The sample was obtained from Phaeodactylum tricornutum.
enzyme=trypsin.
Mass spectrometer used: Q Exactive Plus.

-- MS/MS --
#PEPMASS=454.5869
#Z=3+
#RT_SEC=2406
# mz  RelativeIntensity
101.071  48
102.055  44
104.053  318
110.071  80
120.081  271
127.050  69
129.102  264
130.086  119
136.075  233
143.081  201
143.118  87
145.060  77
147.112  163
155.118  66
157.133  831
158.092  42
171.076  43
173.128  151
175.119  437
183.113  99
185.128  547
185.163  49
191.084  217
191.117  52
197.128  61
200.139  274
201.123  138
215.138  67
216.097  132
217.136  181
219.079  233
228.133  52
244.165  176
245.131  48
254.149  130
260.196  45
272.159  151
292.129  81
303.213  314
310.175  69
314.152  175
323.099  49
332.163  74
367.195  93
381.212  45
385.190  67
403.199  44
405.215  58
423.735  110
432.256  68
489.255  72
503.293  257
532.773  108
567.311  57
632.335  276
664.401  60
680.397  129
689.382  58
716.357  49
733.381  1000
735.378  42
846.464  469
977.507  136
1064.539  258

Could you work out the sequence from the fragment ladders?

The precursor is at m/z 454.5869, its charge is 3+, and its neutral mass is 1360.739 Da.

The y ions, taken from the C-terminus, build up from water plus a proton (19.018):
y1 175.119: +156.101 = R
y2 303.213: +128.094 = K
y3 432.256: +129.043 = E
y4 503.293: +71.037 = A
y5 632.335: +129.042 = E
y6 733.381: +101.046 = T
y7 846.464: +113.083 = L/I
y8 977.507: +131.043 = M
y9 1064.539: +87.032 = S
The whole peptide (MH+) lies 297.21 above the last y ion, matching unidentified residues

From these steps alone: (297.21 Da)SMLTEAEKR. Read L as L or I.

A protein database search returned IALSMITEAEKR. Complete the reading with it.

IAL accounts for the 297.21 gap (calc. 297.205).
Calculated mass 1360.738 Da; observed 1360.739 Da.

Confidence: 99%
Fragment annotation: y6 = 733.381 | a2 = 157.133 | b2 = 185.128 | y7 = 846.464 | y1 = 175.119 | Imm-M = 104.053 | y2 = 303.213 | y5 = 632.335 | y9 = 1064.539 | y4 = 503.293 | internal SM = 219.079 | internal SM-CO = 191.084 | internal MI-CO = 217.136 | internal LSM-H2O = 314.152 | internal LS-CO = 173.128 | internal ALS = 272.159 | internal LS = 201.123 | y8 = 977.507 | internal ALS-H2O = 254.149 | y7^2+ = 423.735 | y9^2+ = 532.773 | internal LS-H2O = 183.113 | y6^2+ = 367.195 | internal LSM = 332.163 | y8^2+ = 489.255 | y3 = 432.256 | internal IT = 215.138 | internal IT-H2O = 197.128 | y6-NH3 = 716.357 | internal MI = 245.131 | Imm-E = 102.055 | internal ALSM = 403.199 | y1-NH3 = 158.092